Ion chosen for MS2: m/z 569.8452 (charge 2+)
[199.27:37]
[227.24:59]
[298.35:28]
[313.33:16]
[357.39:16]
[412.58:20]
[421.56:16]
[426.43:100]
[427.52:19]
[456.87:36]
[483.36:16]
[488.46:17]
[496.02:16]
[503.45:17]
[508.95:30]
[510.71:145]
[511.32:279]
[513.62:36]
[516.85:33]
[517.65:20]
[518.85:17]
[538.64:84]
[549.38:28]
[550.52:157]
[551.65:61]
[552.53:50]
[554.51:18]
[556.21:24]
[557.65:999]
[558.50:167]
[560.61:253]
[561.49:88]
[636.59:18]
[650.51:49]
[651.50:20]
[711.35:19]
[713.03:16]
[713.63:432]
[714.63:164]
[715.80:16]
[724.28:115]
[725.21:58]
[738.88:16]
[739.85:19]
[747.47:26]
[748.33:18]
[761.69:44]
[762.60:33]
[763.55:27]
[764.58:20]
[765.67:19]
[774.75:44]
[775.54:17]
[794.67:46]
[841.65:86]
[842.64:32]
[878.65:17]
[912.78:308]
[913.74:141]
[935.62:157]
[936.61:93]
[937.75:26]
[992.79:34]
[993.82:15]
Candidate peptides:
  ILAQPLEQVK (prob. 99%)
Mods: none
Molecular formula: C52H91N13O15
Mass error: +0.1 ppm
Intensity explained: 31%
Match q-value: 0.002
Identified fragments: {"199.27": "a2", "227.24": "b2", "298.35": "b3", "426.43": "b4", "427.52": "b4 iso1", "456.87": "y8++", "513.62": "y9++", "713.63": "y6", "714.63": "y6 iso1", "747.47": "b7-H2O", "841.65": "y7", "842.64": "y7 iso1", "912.78": "y8", "913.74": "y8 iso1", "992.79": "b9", "993.82": "b9 iso1"}

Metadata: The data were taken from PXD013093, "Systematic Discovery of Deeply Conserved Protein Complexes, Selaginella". The sample was prepared from Selaginella moellendorffii. Sample conditions: run type: fraction series; material: green tissue; extract: native protein extract, size exclusion chromatography; fraction: SEC fraction 23. Cleavage enzyme: trypsin. These spectra were measured on Orbitrap Fusion Lumos. Fragment m/z values are accurate only to about 0.5.